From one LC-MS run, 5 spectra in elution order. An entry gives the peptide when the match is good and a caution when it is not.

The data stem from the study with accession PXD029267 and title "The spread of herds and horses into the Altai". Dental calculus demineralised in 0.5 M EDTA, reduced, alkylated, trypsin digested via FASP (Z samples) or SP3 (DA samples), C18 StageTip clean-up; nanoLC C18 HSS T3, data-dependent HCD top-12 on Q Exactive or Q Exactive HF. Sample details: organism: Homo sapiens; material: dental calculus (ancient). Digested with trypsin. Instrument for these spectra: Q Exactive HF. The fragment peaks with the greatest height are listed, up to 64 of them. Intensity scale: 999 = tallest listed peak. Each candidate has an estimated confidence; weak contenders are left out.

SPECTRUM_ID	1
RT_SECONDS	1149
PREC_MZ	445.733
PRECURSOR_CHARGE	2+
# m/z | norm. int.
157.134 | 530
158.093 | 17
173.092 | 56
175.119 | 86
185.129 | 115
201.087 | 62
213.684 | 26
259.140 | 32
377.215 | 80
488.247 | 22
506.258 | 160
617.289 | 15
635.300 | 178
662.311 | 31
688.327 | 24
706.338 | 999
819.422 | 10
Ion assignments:
y6: 706.338
a2: 157.134
y5: 635.300
y4: 506.258
b2: 185.129
y1: 175.119
y3: 377.215
internal AE: 201.087
internal AE-CO: 173.092
y2-NH3: 259.140
y6-H2O: 688.327
y4-H2O: 488.247
y1-NH3: 158.093
y5-H2O: 617.289
y7: 819.422
Plausible peptides: {"AIAEETTR": 0.99}
PTMs: none

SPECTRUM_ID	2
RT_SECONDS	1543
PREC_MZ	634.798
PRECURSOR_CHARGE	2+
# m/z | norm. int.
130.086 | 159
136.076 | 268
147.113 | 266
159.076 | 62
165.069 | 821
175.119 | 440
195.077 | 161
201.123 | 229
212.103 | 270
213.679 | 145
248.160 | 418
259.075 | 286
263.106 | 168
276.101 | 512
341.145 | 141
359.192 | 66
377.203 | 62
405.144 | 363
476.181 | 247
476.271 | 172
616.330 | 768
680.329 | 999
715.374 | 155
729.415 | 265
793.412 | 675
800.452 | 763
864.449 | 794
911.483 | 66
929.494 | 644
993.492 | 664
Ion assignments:
y6: 680.329
y8: 864.449
y6-CH4SO: 616.330
y8-CH4SO: 800.452
y7: 793.412
y9: 993.492
y9-CH4SO: 929.494
b2: 276.101
y2: 248.160
b3: 405.144
b2-NH3: 259.075
b2-CH4SO: 212.103
y1: 147.113
y7-CH4SO: 729.415
b4: 476.181
y4: 476.271
y1-NH3: 130.086
b3-CH4SO: 341.145
y3-H2O: 359.192
y3: 377.203
Plausible peptides: {"M[+15.9949]QEALGM[+15.9949]VETK": 0.99}
PTMs: oxidation on M1 and oxidation on M7

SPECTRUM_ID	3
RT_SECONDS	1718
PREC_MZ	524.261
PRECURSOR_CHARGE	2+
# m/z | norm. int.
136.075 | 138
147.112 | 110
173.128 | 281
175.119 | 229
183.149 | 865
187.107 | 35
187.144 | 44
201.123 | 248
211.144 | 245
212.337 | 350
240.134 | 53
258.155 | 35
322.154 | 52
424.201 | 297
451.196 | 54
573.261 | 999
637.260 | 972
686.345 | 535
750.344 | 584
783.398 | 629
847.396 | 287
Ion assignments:
y5-CH4SO: 573.261
y5: 637.260
internal PL-CO: 183.149
y7-CH4SO: 783.398
y6: 750.344
y6-CH4SO: 686.345
y7 2+: 424.201
y7: 847.396
a2: 173.128
b2: 201.123
internal PL: 211.144
y1: 175.119
y3: 451.196
y2: 322.154
y2-CH4SO: 258.155
Plausible peptides: {"LSPLGEEM[+15.9949]R": 0.95}
PTMs: oxidation on M8

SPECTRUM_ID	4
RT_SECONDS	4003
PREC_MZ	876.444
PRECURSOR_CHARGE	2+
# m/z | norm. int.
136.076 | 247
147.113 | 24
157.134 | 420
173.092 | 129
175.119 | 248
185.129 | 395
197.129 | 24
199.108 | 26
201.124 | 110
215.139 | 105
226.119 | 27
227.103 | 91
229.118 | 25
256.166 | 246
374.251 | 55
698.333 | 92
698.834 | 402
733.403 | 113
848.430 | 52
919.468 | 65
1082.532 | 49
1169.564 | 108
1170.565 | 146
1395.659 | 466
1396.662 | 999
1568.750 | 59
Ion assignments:
y12: 1395.659
a2: 157.134
b2: 185.129
imm. Y: 136.076
b3: 256.166
y10 isotope: 1170.565
internal AT: 173.092
y6: 733.403
y2-NH3: 201.124
y10: 1169.564
y12 2+: 698.333
internal PE: 227.103
y8: 919.468
y3: 374.251
y7: 848.430
y9: 1082.532
internal TP: 199.108
internal ID: 229.118
y1: 147.113
Plausible peptides: {"AIATPESYADMIDRAK": 0.45, "AIATPESYADMLDRAK": 0.45}

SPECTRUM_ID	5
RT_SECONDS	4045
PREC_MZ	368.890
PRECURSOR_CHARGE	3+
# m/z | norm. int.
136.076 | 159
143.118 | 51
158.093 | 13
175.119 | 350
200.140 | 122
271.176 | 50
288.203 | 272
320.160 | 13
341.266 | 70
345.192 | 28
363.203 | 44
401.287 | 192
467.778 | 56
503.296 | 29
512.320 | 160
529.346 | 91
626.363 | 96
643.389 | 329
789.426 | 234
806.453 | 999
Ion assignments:
y6: 806.453
y1: 175.119
y5: 643.389
y2: 288.203
y6-NH3: 789.426
y3: 401.287
y4-NH3: 512.320
imm. Y: 136.076
internal AK: 200.140
y5-NH3: 626.363
y4: 529.346
y7 2+: 467.778
a2: 143.118
y2-NH3: 271.176
internal AKY: 363.203
y8 2+: 503.296
y1-NH3: 158.093
Plausible peptides: {"VAKYNQLLR": 0.99}
PTMs: none